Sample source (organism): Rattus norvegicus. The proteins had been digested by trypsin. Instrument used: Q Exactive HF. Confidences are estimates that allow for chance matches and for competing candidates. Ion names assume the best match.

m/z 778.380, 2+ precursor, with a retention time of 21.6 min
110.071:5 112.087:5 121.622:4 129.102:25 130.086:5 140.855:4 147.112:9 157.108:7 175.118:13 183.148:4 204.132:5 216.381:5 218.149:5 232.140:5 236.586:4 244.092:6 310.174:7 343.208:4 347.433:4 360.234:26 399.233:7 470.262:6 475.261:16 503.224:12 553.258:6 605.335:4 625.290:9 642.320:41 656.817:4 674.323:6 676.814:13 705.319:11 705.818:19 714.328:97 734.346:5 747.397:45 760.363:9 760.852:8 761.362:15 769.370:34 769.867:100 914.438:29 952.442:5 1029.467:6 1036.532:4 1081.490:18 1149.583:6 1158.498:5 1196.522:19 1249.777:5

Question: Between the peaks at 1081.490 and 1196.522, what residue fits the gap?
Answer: The gap is 115.032, which matches aspartate (D), residue mass 115.027.

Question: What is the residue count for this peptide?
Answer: Residue count: 12.

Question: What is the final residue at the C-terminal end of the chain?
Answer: Lysine, K.

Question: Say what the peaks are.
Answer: 112.087 = imm(R-NH3), 129.102 = y1-H2O, 130.086 = y1-NH3, 147.112 = y1, 204.132 = y2, 244.092 = QD internal, 343.208 = y3-NH3, 360.234 = y3, 399.233 = b3, 475.261 = y4, 625.290 = b5-NH3, 642.320 = b5, 676.814 = b10 2+, 705.319 = b11 2+, 705.818 = b11 2+ isotope, 734.346 = y6-NH3, 769.370 = prec-H2O 2+, 769.867 = prec-NH3 2+, 914.438 = y7, 952.442 = b7, 1029.467 = y8, 1081.490 = b8, 1196.522 = b9

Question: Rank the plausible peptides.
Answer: RIEQDYFEDRGK
Confidence in the match: very strong

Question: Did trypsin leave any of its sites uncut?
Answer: 2 missed: after R1 and R10.

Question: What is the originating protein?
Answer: Metaxin-2 (Mtx2, F7FAZ7), residues 248 to 259.

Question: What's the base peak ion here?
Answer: At m/z 769.867 the ion is prec-NH3 2+, which denotes the whole peptide after loss of ammonia.

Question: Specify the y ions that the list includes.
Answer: y1, y2, y3, y4, y7 and y8.